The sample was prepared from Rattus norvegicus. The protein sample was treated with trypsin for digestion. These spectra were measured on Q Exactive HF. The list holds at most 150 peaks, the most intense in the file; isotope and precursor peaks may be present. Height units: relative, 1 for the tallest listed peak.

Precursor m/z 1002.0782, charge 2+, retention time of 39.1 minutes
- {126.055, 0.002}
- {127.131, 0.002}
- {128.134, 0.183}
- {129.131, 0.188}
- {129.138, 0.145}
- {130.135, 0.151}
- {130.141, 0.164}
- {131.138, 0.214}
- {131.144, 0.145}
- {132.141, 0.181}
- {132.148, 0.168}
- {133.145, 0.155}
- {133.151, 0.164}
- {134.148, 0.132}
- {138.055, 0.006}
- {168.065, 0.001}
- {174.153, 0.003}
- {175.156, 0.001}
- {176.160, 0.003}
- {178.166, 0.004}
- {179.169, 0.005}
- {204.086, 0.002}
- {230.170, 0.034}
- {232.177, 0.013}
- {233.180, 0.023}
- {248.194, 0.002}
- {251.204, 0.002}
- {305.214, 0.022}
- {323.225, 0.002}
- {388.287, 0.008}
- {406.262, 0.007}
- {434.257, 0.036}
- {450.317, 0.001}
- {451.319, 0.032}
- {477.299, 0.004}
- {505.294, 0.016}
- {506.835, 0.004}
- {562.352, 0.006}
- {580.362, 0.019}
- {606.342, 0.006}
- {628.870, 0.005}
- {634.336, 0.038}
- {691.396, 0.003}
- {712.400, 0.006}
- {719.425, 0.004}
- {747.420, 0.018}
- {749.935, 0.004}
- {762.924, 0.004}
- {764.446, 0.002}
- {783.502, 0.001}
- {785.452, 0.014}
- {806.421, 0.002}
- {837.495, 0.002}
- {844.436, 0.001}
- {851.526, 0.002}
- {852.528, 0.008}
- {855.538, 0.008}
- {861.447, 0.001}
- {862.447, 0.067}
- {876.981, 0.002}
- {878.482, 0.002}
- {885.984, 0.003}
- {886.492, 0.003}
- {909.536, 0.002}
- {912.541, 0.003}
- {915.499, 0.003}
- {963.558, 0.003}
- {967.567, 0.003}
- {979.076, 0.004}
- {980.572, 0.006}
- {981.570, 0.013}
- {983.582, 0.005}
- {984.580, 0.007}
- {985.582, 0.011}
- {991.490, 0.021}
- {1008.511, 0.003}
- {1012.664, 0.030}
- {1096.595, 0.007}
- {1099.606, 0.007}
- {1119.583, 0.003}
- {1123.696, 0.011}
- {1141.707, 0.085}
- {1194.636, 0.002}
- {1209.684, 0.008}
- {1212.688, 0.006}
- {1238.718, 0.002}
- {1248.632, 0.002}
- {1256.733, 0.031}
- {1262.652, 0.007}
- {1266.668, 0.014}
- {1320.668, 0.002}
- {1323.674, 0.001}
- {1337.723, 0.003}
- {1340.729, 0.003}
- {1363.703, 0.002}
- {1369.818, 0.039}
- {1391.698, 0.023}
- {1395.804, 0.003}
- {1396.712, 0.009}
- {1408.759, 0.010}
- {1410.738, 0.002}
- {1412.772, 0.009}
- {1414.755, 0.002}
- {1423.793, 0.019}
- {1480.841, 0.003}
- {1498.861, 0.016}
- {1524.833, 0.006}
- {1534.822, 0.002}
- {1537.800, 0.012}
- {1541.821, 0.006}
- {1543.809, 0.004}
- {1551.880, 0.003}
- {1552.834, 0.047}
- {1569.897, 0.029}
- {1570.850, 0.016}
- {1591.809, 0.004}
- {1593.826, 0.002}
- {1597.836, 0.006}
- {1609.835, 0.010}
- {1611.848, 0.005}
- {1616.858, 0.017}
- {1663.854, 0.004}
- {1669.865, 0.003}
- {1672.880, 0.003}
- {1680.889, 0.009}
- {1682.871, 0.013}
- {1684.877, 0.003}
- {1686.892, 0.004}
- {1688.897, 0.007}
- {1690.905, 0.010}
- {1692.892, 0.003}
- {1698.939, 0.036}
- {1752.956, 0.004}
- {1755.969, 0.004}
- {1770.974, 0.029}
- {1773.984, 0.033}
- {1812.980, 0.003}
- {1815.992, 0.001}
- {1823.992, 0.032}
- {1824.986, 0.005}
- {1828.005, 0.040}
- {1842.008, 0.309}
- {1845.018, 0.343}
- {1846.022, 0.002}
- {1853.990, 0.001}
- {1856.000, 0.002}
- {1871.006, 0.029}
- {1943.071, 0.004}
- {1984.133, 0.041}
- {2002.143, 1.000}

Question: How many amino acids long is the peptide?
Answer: Length: 9 residues.

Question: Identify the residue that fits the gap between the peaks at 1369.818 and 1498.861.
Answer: Peak-to-peak difference 129.043; matches glutamate (E), residue mass 129.043.

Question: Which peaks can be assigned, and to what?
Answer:
| m/z | ion |
|---|---|
| 451.319 | y1 +K(tmtpro) |
| 580.362 | y2 +E |
| 1012.664 | y3 +K(tmtpro) |
| 1141.707 | y4 +E |
| 1256.733 | y5 +D |
| 628.870 | y5++ |
| 1369.818 | y6 +L |
| 1498.861 | y7 +E |
| 749.935 | y7++ |
| 1569.897 | y8 +A |
| 785.452 | y8++ |
| 434.257 | b1 +(tmtpro)-E |
| 505.294 | b2 +A |
| 634.336 | b3 +E |
| 747.420 | b4 +L |
| 862.447 | b5 +D |
| 991.490 | b6 +E |
| 1423.793 | b7 +K(tmtpro) |
| 712.400 | b7++ |
| 1552.834 | b8 +E |
| 562.352 | y2-H2O |
| 1123.696 | y4-H2O |
| 1238.718 | y5-H2O |
| 1480.841 | y7-H2O |
| 1551.880 | y8-H2O |
| 844.436 | b5-H2O |
| 1534.822 | b8-H2O |
| 406.262 | a1 |
| 477.299 | a2 |
| 606.342 | a3 |
| 719.425 | a4 |
| 1395.804 | a7 |
| 1524.833 | a8 |
| 691.396 | internal-EK(tmtpro)E |
| 806.421 | internal-DEK(tmtpro)E |
| 305.214 | cleaved tag |
| 127.131 | reporter ion |
| 128.134 | reporter ion |
| 129.131 | reporter ion |
| 129.138 | reporter ion |
| 130.135 | reporter ion |
| 130.141 | reporter ion |
| 131.138 | reporter ion |
| 131.144 | reporter ion |
| 132.141 | reporter ion |
| 132.148 | reporter ion |
| 133.145 | reporter ion |
| 133.151 | reporter ion |
| 134.148 | reporter ion |

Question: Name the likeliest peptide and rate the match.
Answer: (tmtpro)-EAELDEK(tmtpro)EK(tmtpro)
Estimated probability: 99%